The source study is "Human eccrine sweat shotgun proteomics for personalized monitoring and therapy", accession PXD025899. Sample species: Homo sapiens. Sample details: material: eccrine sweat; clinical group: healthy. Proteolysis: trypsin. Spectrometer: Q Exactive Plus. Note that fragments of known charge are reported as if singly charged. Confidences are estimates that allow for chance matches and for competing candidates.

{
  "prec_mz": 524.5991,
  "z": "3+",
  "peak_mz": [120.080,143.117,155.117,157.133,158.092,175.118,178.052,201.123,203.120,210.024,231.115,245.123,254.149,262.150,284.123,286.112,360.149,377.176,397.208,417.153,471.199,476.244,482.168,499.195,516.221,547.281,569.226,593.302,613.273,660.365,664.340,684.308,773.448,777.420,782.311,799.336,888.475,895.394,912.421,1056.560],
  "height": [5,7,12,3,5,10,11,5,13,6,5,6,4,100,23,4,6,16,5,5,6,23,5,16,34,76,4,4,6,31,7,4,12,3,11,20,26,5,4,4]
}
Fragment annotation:
mz,ion
175.12,y1
262.15,y2
377.18,y3
476.24,y4
547.28,y5
660.37,y6
773.45,y7
888.48,y8
1056.56,y10
231.12,b2
516.22,b5
613.27,b6
684.31,b7
799.34,b8
912.42,b9
158.09,y1-17
245.12,y2-17
360.15,y3-17
499.20,b5-17
782.31,b8-17
895.39,b9-17
203.12,a2
284.12,internal-PAD
286.11,internal-GNN
397.21,internal-PADL
417.15,internal-MGNN
Peptide matches: {"VMGNNPADLLAVDSR": "99%"}
PTMs: none; Formula: C65H110N20O23S; Error: -1.2 ppm; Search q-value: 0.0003; Protein: Desmoglein-1 (DSG1, Q02413); Residues: 424-438; Organism: Homo sapiens; Neutral mass: 1570.775 Da; Order not fixed by the main ion series: V1-M2, G3-N5